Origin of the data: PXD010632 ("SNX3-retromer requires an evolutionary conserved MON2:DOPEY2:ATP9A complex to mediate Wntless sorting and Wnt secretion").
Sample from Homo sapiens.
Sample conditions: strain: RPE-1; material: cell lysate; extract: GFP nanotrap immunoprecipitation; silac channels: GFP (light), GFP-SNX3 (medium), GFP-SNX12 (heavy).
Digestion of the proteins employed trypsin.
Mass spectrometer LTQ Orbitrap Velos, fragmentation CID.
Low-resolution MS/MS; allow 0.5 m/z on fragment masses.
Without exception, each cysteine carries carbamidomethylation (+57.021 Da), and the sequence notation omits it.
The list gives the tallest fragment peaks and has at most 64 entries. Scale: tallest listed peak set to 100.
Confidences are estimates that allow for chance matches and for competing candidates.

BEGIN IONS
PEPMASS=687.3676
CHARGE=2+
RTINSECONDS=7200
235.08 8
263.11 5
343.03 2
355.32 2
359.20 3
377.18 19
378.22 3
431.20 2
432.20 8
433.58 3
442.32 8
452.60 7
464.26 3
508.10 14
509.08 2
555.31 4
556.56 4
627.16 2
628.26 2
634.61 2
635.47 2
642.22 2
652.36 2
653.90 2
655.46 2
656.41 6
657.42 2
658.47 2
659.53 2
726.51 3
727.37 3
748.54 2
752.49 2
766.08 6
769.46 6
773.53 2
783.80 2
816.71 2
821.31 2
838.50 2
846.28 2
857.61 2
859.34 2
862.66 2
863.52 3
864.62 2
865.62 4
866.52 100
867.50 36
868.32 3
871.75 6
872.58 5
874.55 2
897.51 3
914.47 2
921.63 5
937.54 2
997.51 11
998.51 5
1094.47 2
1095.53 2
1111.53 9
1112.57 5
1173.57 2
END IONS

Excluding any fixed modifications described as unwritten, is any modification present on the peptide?
Affirmative: a heavy SILAC label on K12.

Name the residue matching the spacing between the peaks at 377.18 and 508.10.
The spacing comes out at 130.92. That corresponds to methionine (M), residue mass 131.04.

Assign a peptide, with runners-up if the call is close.
DFNMPLTISSLK[Label:13C(6)15N(2)] (99%)

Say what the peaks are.
235.08: a2
263.11: b2
359.20: b3-H2O
377.18: b3
378.22: b3 13C
442.32: y4
508.10: b4
509.08: b4 13C
555.31: y5
656.41: y6
657.42: y6 13C
769.46: y7
866.52: y8
867.50: y8 13C
914.47: b8-H2O
997.51: y9
998.51: y9 13C
1111.53: y10
1112.57: y10 13C

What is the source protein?
PDZ and LIM domain protein 5 (PDLIM5, Q96HC4), residues 23 to 34.

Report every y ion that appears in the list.
y4, y5, y6, y7, y8, y9 and y10.